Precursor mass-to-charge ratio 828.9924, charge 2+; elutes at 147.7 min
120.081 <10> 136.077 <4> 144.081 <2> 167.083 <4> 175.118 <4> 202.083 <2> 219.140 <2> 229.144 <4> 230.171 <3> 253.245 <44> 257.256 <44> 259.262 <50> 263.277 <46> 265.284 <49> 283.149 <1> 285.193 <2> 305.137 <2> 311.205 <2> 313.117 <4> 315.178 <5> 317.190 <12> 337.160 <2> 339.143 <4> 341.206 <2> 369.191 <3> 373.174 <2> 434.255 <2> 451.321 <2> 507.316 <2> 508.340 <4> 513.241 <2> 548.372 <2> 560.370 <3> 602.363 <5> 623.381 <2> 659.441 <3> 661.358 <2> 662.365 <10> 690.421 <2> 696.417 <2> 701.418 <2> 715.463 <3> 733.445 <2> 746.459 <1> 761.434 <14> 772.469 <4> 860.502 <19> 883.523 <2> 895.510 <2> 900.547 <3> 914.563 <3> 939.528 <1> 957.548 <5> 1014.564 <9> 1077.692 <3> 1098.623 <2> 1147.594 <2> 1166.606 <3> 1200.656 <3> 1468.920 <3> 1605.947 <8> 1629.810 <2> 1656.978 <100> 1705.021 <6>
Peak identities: imm F at 120.081, y1 at 451.321, y2 at 508.340, b3 at 560.370, b4 at 659.441, y5 at 883.523, parent at 1656.978
Peptide: (+304.21)-AALVDFLDGK(+304.21), probability 0.90
Calculated monoisotopic mass: 1655.9744 Da | Precursor mass error: -2.5 ppm | Share of listed intensity explained: 22% | Cleavages seen: 5 of 9 | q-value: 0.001

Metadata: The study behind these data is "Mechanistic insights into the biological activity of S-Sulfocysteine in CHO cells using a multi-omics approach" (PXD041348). The sample material stems from Cricetulus griseus. The sample: run type: fraction series; strain: CHO-K1 GS; material: cells; extract: tryptic peptides, high pH reversed-phase fraction; fraction: fraction 3. The digestion used trypsin. Instrument used: timsTOF Pro.